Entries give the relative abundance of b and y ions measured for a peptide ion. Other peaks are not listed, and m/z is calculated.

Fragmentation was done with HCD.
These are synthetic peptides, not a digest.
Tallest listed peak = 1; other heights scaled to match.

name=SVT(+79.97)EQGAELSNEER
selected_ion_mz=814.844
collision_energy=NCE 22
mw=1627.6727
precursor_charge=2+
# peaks
175.119	0.10 [y1]
187.108	0.09 [b2]
304.162	0.12 [y2]
368.122	0.13 [b3]
497.164	0.19 [b4]
547.247	0.13 [y4]
625.223	0.29 [b5]
634.279	0.43 [y5]
721.793	0.18 [y12(2+)]
747.363	0.49 [y6]
753.281	0.12 [b7]
876.406	0.44 [y7]
947.443	0.19 [y8]
995.408	0.12 [b9]
1004.464	1.00 [y9]
1132.523	0.40 [y10]

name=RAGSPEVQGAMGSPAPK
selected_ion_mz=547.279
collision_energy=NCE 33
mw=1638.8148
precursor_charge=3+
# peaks
147.113	0.02 [y1]
235.130	0.02 [b5(2+)]
244.166	0.23 [y2]
299.651	0.05 [b6(2+)]
315.203	0.01 [y3]
344.178	0.03 [y7(2+)]
349.185	0.07 [b7(2+)]
372.199	0.12 [b4]
412.255	0.18 [y4]
413.214	0.03 [b8(2+)]
441.725	0.17 [b9(2+)]
472.237	0.01 [y10(2+)]
477.244	0.03 [b10(2+)]
499.287	0.06 [y5]
556.309	0.36 [y6]
598.294	1.00 [b6]
687.349	0.27 [y7]
697.363	0.31 [b7]
758.387	0.09 [y8]
815.408	0.44 [y9]
825.421	0.07 [b8]
882.443	0.06 [b9]
943.467	0.07 [y10]
953.480	0.08 [b10]

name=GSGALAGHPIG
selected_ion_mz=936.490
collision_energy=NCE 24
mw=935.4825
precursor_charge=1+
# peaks
286.176	0.04 [y3]
423.235	0.07 [y4]
480.257	0.08 [y5]
551.294	0.05 [y6]
651.321	1.00 [b8]
664.378	0.03 [y7]
748.374	0.04 [b9]
792.436	0.02 [y9]
861.458	0.18 [b10]

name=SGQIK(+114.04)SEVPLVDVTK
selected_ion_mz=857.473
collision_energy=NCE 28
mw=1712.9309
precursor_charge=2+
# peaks
145.061	0.02 [b2]
147.113	0.05 [y1]
248.160	0.13 [y2]
273.119	0.47 [b3]
347.229	0.10 [y3]
386.203	0.20 [b4]
462.256	0.25 [y4]
561.324	0.08 [y5]
628.341	0.34 [b5]
664.875	0.19 [y11(2+)]
674.408	0.03 [y6]
715.373	0.07 [b6]
721.417	0.30 [y12(2+)]
771.461	0.88 [y7]
844.416	0.06 [b7]
870.529	0.21 [y8]
943.484	0.33 [b8]
999.572	0.26 [y9]
1086.604	1.00 [y10]
1153.621	0.04 [b10]
1252.690	0.10 [b11]
1328.742	0.42 [y11]
1441.826	0.09 [y12]
1466.785	0.04 [b13]

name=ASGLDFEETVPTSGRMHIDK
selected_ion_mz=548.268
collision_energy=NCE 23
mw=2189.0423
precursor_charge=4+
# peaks
159.076	0.03 [b2]
329.182	0.02 [b4]
381.198	0.16 [y10(3+)]
444.209	0.02 [b5]
522.766	0.02 [y9(2+)]
571.293	1.00 [y10(2+)]
591.277	0.03 [b6]
620.827	0.07 [y11(2+)]
643.323	0.03 [y5]
643.644	0.04 [b18(3+)]
671.351	0.10 [y12(2+)]
735.872	0.11 [y13(2+)]
800.393	0.03 [y14(2+)]
849.362	0.03 [b8]
931.441	0.02 [y16(2+)]
950.410	0.08 [b9]